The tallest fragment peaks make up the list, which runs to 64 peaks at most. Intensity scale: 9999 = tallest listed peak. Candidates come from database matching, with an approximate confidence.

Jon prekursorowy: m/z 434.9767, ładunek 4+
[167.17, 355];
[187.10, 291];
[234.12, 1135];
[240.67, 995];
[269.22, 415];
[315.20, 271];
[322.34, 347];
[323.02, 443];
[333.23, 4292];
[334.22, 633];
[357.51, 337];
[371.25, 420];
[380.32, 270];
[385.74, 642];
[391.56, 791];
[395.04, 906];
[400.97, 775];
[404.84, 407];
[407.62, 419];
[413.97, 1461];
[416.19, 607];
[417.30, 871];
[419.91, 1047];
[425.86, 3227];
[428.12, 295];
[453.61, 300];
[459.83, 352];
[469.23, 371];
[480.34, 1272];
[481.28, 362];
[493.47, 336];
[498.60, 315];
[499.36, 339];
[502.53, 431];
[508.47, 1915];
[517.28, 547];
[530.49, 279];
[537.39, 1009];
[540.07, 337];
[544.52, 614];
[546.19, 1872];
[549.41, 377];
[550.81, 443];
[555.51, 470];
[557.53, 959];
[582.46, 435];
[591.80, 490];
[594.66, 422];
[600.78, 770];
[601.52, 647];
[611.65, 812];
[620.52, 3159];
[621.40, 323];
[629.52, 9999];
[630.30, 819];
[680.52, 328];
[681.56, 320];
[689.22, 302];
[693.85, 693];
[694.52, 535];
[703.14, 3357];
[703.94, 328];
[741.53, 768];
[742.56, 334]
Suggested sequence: TLHEFIKDESGFVSK (confident)
Modified residues: none; Molecular formula: C79H121N19O25; Precursor mass error: -0.2 ppm; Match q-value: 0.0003
Ion assignments:
b11^2+: 629.52
y3: 333.23
b12^2+: 703.14
y8-H2O^2+: 425.86
b11-H2O^2+ or y11-NH3^2+: 620.52
y13^3+: 508.47
y4: 480.34
y2: 234.12
y11^3+ or b11^3+: 419.91
y5: 537.39
y4^2+: 240.67
b9^2+: 557.53
b6: 741.53
b6 13C: 742.56

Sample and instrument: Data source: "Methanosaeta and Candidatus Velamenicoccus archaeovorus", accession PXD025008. Sample details: run type: fraction series; organism: Methanosaeta and Candidatus Velamenicoccus archaeovorus (enrichment culture); material: cells; medium: methanogenic medium with limonene as carbon source; extract: 10 000 S pellet (10kS cells); fraction: gel slice 10. Cleavage enzyme: trypsin. Which instrument and fragmentation? LTQ Orbitrap Velos and CID. MS2 resolution: low (0.5 m/z tolerance).